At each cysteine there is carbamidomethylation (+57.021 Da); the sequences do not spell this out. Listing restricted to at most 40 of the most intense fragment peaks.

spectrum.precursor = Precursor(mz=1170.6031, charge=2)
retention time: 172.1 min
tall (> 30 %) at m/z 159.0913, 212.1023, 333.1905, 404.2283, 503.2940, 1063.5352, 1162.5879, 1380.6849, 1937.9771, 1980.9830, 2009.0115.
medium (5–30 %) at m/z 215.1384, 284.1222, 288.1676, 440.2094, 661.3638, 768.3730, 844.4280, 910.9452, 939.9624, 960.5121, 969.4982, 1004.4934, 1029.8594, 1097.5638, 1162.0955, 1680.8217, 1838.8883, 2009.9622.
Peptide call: LTPNLDTWRPADAVESAVAWK (highly likely)
Elemental formula: C106H162N28O32; Error: +0.3 ppm; Explained intensity: 63%; Bonds covered: 7 of 20; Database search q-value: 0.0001; Organism: Pseudomonas aeruginosa; Neutral mass: 2339.192 Da; Residues whose order the peaks leave open: L1-T2, P3-R9, P10-D12, A13-E15, S16-A17, W20-K21
Annotated peaks:
m/z 333.19: y2
m/z 404.23: y3
m/z 503.29: y4
m/z 661.36: y6
m/z 960.51: y9
m/z 1063.54: y19^2+
m/z 215.14: b2
m/z 1097.56: b9
m/z 1380.68: b12
m/z 910.95: b17-NH3^2+
m/z 1162.10: parent-NH3^2+
m/z 212.10: int. PN
m/z 284.12: int. PAD
m/z 440.21: int. PNLD
m/z 159.09: W immonium
m/z 1162.59: parent-NH3^2+ M+1

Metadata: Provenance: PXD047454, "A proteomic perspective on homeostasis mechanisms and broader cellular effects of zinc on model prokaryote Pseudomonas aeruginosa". This sample is of Pseudomonas aeruginosa PAO1 origin. Experimental condition: material: cells; medium: M9 minimal medium; time: 16 h (mid-log phase). The digesting enzyme was trypsin. These spectra were measured on Q Exactive.